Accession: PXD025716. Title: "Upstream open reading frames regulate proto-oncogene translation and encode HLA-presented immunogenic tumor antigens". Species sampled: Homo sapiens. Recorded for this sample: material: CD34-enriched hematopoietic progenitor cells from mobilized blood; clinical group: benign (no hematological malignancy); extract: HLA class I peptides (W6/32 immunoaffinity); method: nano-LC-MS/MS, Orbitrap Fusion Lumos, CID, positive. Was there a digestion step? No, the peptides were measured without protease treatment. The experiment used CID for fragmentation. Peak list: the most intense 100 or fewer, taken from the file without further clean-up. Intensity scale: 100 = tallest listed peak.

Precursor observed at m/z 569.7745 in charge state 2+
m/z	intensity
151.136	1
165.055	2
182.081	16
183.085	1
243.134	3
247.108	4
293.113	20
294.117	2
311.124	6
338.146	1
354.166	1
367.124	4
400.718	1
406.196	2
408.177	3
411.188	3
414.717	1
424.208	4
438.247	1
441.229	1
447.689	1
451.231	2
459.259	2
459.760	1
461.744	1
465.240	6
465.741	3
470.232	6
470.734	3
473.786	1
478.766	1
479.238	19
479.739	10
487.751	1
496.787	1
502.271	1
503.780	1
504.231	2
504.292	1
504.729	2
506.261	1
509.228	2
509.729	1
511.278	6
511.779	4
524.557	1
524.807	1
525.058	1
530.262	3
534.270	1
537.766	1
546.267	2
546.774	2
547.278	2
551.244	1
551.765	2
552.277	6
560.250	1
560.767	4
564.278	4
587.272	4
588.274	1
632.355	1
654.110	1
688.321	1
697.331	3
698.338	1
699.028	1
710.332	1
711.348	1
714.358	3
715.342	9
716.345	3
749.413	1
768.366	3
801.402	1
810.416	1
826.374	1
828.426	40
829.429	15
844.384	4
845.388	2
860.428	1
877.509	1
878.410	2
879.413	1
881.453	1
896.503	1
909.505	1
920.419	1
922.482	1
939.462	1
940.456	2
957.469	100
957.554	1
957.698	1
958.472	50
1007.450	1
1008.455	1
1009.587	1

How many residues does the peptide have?
9 residues in total.

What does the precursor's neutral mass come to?
A neutral mass of 1137.534 Da follows from (m/z − 1.00728) × 2.

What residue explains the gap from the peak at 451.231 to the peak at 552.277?
Observed 101.046, residue mass 101.048, matched to threonine (T).

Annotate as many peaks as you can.
182.081 is y1 +Y | 311.124 is y2 +E | 424.208 is y3 +L | 587.272 is y4 +Y | 688.321 is y5 +T | 801.402 is y6 +L | 338.146 is b3 +AEH | 451.231 is b4 +L | 552.277 is b5 +T | 715.342 is b6 +Y | 828.426 is b7 +L | 414.717 is b7^2 | 957.469 is b8 +E | 479.238 is b8^2 | 293.113 is y2-H2O | 406.196 is y3-H2O | 534.270 is b5-H2O | 697.331 is b6-H2O | 810.416 is b7-H2O | 939.462 is b8-H2O | 470.232 is b8-H2O^2 | 560.767 is parent-H2O^2 | 243.134 is internal LE | 183.085 is y1 isotope | 294.117 is y2-H2O isotope | 470.734 is b8-H2O^2 isotope | 479.739 is b8^2 isotope | 588.274 is y4 isotope | 698.338 is b6-H2O isotope | 716.345 is b6 isotope | 829.429 is b7 isotope | 958.472 is b8 isotope

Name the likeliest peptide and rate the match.
AEHLTYLEY (0.99)

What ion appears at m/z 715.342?
The signal at m/z 715.342 is annotated b6: the first 6 residues (AEHLTY), charge 1+.

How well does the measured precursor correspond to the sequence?
Using the theoretical m/z of 569.7744, one obtains an error of +0.2 ppm.